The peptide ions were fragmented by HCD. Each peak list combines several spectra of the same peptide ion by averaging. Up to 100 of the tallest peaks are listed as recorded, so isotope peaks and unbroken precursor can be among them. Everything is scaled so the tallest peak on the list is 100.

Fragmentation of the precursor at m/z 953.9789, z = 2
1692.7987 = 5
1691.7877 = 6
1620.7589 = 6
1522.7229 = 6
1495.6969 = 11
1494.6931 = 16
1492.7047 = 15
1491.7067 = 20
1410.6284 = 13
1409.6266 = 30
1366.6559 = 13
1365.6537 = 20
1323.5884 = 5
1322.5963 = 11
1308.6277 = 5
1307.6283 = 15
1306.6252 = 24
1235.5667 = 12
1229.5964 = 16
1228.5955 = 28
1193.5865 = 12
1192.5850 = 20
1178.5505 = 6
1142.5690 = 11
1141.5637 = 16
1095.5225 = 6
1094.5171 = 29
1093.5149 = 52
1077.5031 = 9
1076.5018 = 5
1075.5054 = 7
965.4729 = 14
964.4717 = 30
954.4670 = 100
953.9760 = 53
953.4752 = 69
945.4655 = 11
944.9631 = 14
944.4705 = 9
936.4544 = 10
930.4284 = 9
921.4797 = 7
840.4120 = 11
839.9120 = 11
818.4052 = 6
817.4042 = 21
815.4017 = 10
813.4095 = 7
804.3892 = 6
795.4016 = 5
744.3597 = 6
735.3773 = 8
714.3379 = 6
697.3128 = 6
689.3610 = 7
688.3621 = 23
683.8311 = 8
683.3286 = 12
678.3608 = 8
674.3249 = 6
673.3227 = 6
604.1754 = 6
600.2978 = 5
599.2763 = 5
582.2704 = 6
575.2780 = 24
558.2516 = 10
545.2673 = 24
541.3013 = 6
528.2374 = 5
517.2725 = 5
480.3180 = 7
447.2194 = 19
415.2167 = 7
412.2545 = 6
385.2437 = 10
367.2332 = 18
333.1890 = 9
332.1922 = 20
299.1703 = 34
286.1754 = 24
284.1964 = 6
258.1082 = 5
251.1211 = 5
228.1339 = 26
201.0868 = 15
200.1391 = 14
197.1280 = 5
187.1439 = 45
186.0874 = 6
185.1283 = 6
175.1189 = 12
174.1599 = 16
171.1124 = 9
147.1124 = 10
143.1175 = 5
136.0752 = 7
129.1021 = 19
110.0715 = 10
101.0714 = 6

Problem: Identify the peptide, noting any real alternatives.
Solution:
* AVLTISSGTFDAAQPDASR, 99%

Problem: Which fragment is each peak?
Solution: 101.0714 [immonium Q], 143.1175 [a2], 171.1124 [b2], 175.1189 [y1], 258.1082 [int(DAA)], 284.1964 [b3], 333.1890 [y3], 367.2332 [b4-H2O], 385.2437 [b4], 480.3180 [b5-H2O], 528.2374 [y5-NH3], 545.2673 [y5], 673.3227 [y6], 744.3597 [y7], 815.4017 [y8], 930.4284 [y9], 944.9631 [p-H2O 2+], 945.4655 [p-H2O 2+ isotope], 953.9760 [p 2+], 954.4670 [p 2+ isotope], 1077.5031 [y10], 1178.5505 [y11], 1235.5667 [y12], 1322.5963 [y13], 1323.5884 [y13 isotope], 1409.6266 [y14], 1410.6284 [y14 isotope], 1522.7229 [y15]

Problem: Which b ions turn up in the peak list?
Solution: b2, b3 and b4.

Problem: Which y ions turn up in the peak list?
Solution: y1, y3, y5, y6, y7, y8, y9, y10, y11, y12, y13, y14 and y15.

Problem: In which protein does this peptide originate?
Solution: Protein FixB (fixB, P31574), residues 143 to 161.